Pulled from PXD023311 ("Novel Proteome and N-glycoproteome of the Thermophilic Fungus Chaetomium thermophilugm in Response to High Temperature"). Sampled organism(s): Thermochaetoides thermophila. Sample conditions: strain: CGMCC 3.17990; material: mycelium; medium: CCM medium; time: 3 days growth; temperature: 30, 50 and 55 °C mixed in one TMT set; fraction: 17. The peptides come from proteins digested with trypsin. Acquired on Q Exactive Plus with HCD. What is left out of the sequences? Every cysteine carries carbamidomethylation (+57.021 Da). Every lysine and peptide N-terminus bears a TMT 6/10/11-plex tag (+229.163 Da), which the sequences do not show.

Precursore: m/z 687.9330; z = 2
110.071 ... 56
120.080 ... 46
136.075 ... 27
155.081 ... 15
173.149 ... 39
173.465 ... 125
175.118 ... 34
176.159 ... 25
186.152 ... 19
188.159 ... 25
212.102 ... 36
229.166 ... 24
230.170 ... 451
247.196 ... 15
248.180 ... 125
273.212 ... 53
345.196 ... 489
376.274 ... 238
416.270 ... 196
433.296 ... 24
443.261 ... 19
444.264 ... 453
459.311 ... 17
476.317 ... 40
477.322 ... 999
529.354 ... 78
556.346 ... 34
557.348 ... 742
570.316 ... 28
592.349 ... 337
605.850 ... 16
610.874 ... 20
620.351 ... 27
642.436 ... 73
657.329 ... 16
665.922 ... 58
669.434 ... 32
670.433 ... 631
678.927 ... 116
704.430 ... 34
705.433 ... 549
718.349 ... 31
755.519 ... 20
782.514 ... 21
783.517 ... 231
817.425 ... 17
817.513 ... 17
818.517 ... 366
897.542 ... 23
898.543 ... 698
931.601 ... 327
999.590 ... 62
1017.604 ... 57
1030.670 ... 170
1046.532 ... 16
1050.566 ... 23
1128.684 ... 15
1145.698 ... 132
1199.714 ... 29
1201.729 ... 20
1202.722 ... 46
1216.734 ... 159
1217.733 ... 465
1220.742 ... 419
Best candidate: DVLIIDTK
How sure: 99%
PTMs: only the fixed ones | Monoisotopic mass: 1373.8536 Da | Precursor mass error: -1.5 ppm | Bonds covered: 7 of 7 | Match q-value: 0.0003 | Protein match: Arsenite methyltransferase (CTHT_0041800, G0SAC6) | Organism: Chaetomium thermophilum | Residues the ladder does not order: none
Annotation: y1 (376.274), y2 (477.322), y3 (592.349), y4 (705.433), y5 (818.517), y6 (931.601), y7 (1030.670), b1 (345.196), b2 (444.264), b3 (557.348), b4 (670.433), b5 (783.517), b6 (898.543), b7 (999.590), y2-H2O (459.311), a2 (416.270), a3 (529.354), a4 (642.436), a5 (755.519), p-H2O^2 (678.927), whole tag (230.170)